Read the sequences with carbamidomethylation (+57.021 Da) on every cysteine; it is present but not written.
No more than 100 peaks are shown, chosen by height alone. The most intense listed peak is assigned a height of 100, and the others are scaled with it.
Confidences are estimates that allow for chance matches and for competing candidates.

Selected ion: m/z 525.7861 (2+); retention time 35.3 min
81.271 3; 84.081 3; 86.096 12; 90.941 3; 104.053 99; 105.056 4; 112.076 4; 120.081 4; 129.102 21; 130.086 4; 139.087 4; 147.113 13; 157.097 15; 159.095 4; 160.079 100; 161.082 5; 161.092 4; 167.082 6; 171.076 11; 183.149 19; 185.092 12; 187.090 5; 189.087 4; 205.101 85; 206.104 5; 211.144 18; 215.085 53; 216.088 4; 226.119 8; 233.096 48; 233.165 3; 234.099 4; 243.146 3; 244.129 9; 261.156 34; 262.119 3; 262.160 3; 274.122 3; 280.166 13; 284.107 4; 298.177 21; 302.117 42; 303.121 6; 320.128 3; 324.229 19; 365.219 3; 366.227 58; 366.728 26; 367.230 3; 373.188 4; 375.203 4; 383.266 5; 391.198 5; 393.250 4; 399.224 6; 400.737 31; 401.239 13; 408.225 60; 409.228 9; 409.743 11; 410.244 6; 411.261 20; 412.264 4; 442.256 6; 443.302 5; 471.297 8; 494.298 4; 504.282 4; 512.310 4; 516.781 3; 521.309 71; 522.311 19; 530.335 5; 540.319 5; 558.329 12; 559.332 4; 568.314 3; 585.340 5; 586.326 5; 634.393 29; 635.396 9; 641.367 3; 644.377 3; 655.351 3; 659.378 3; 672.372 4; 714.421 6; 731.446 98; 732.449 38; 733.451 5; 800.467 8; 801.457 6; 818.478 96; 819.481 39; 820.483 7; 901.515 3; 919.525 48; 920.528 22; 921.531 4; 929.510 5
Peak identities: y1+ 147.113, y2+ 261.156, y3+ 408.225, y4+ 521.309, y5+ 634.393, y6+ 731.446, y6++ 366.227, y7+ 818.478, y7++ 409.743, y8+ 919.525, b2+ 233.096, b3+ 320.128, y1-H2O+ 129.102, y1-NH3+ 130.086, y2-H2O+ 243.146, y2-NH3+ 244.129, y3-NH3+ 391.198, y4-NH3+ 504.282, y6-NH3+ 714.421, y7-H2O+ 800.467, y7-NH3+ 801.457, y7-H2O++ 400.737, y8-H2O+ 901.515, b2-H2O+ 215.085, b3-H2O+ 302.117, a2+ 205.101, precursor-H2O++ 516.781, internal-SP-CO 157.097, internal-TS-CO 161.092, internal-SP-H2O 167.082, internal-TS-H2O 171.076, internal-PI-CO 183.149, internal-SP 185.092, internal-TS 189.087, internal-PI 211.144, internal-FN 262.119, internal-SPI-H2O 280.166, internal-SPI 298.177, internal-PIL 324.229, internal-LFN 375.203, internal-TSPI 399.224, internal-SPIL 411.261, internal-PILF 471.297, internal-PILFN 585.340, immonium K-NH3 84.081, immonium L/I 86.096, immonium M 104.053, immonium F 120.081, immonium M iso1 105.056, a2+ iso1 206.104, b2-H2O+ iso1 216.088, b2+ iso1 234.099, y2+ iso1 262.160, b3-H2O+ iso1 303.121, y6++ iso1 366.728, y6++ iso2 367.230, y7-H2O++ iso1 401.239, y3+ iso1 409.228, y7++ iso1 410.244, internal-SPIL iso1 412.264, y4+ iso1 522.311, y5+ iso1 635.396, y6+ iso1 732.449, y6+ iso2 733.451, y7+ iso1 819.481, y7+ iso2 820.483, y8+ iso1 920.528, y8+ iso2 921.531
Potential peptides:
- MTSPILFNK (prob. 0.99)
Modified residues: none
Molecular formula: C48H79N11O13S
Calculated mass: 1049.5580 Da
Precursor mass error: -0.3 ppm
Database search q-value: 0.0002
Measured neutral mass: 1049.558 Da
Stretches of unproven order: none

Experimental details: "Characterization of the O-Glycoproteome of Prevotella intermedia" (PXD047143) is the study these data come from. The sample was taken from Prevotella intermedia ATCC 25611 = DSM 20706. Cells lysed and fractionated; SDS-PAGE into 12 gel segments, in-gel trypsin digestion; Dionex UHPLC with Orbitrap Fusion Lumos, FAIMS, HCD/CID/ETD/EThcD. Experimental condition: strain: ATCC 25611. The digestion used trypsin. How were the spectra acquired? On Orbitrap Fusion Lumos, using HCD.